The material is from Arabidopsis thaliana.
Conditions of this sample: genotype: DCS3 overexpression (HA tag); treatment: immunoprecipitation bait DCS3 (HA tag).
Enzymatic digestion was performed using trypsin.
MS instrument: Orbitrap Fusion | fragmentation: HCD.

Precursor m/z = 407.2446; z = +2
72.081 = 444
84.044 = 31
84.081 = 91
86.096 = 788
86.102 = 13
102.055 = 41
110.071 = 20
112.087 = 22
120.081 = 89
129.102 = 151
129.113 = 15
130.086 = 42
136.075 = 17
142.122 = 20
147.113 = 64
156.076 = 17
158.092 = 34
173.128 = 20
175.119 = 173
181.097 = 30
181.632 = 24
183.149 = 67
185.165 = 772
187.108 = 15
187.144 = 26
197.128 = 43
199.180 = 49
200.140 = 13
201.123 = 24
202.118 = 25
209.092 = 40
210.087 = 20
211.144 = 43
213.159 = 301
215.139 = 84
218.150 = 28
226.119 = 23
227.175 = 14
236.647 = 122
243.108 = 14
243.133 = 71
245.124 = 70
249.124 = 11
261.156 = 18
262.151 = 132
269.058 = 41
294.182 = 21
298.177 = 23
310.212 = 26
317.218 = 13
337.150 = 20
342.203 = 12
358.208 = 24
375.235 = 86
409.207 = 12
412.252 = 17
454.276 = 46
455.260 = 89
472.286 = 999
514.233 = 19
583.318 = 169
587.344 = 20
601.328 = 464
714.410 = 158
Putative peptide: VLEPLSR, 0.99
Modifications: none | Formula: C36H64N10O11 | Calculated monoisotopic mass: 812.4756 Da | Precursor mass error: -1.2 ppm | Matched intensity: 83% | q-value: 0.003 | Order taken from the database: none
Fragment ions:
y1 175.119
y2 262.151
y3 375.235
y4 472.286
y4^2+ 236.647
y5 601.328
y6 714.410
b2 213.159
b3 342.203
y1-17 158.092
y2-17 245.124
y3-17 358.208
y4-18 454.276
y4-17 455.260
y5-18 583.318
a2 185.165
internal LS-28 173.128
internal PL-28 183.149
internal LS 201.123
internal PL 211.144
internal LE-28 215.139
internal LE 243.133
internal PLS 298.177
imm(V) 72.081
imm(E-18) 84.044
imm(L/I) 86.096
imm(E) 102.055
imm(R-17) 112.087
imm(R) 129.113